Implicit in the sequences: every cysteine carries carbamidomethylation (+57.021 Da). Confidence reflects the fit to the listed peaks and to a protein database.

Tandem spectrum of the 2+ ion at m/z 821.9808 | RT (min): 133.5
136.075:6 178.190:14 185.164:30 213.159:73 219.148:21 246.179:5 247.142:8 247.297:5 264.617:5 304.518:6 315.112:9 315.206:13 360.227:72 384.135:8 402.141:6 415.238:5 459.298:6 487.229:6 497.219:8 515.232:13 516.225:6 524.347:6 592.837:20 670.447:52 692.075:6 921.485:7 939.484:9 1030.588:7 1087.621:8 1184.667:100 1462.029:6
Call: IVFVPGCSIPLTIVK
Posterior probability: 99%
Mods: only the fixed ones
Formula: C78H131N17O19S
Calculated monoisotopic mass: 1641.9528 Da
Precursor error: -3.5 ppm
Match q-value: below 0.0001
Protein: Arginine--tRNA ligase, cytoplasmic (RARS1, P54136)
Location: 363-377
Observed mass: 1641.947 Da
Fragment matches:
- y11, 1184.667
- b2, 213.159
- b3, 360.227
- y6, 670.447
- a2, 185.164
- internal VF-CO, 219.148
- y11++, 592.837
- internal PGC, 315.112
- y10, 1087.621
- internal VF, 247.142
- y9, 1030.588
- b4, 459.298
- internal PGCS, 402.141
- y2, 246.179

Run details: Species sampled: Homo sapiens. The sample: material: retinal pigment epithelium, organelle-enriched fraction; clinical group: early AMD (Minnesota Grading System stage 2). The digest was prepared with trypsin. MS instrument: Orbitrap Fusion Lumos.